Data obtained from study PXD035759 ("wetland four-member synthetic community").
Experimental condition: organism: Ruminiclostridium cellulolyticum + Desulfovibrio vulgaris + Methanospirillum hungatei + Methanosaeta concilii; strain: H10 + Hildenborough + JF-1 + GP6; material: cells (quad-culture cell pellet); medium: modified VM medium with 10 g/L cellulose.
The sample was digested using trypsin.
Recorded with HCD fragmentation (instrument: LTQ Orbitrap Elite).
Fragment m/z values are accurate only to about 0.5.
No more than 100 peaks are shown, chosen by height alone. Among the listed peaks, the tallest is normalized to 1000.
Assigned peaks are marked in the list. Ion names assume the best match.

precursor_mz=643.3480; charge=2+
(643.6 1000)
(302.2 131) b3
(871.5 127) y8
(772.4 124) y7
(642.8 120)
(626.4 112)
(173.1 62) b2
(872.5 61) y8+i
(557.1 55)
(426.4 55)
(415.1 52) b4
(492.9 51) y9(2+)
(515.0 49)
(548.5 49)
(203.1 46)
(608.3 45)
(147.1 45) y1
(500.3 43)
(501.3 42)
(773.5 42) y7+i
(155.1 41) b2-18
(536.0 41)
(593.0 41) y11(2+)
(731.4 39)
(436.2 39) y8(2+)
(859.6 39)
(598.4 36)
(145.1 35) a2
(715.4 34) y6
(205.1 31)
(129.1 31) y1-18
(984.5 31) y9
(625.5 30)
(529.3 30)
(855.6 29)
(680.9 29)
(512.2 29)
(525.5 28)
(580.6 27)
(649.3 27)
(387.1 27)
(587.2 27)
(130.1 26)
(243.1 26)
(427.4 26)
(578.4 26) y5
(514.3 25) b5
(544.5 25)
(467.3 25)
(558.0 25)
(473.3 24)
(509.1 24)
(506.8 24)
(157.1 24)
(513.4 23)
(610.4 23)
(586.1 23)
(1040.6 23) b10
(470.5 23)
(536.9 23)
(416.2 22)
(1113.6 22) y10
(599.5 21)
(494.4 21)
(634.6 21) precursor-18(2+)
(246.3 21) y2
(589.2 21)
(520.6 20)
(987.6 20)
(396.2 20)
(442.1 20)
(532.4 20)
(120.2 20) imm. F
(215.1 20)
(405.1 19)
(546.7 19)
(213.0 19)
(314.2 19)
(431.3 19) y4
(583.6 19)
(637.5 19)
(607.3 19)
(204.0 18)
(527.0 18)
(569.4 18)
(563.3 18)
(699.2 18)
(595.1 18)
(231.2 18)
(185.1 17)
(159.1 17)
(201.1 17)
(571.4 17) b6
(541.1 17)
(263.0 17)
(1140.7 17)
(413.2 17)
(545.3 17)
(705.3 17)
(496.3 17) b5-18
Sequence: TAEIVGHFANVK
Confidence: 99%
Lower-ranked matches: none close
Modified residues: none
Elemental formula: C58H92N16O17
Theoretical neutral mass: 1284.6826 Da
Matched intensity: 27%
Taxon: Ruminiclostridium cellulolyticum
Neutral mass: 1284.681 Da
Residues whose order the peaks leave open: A9-N10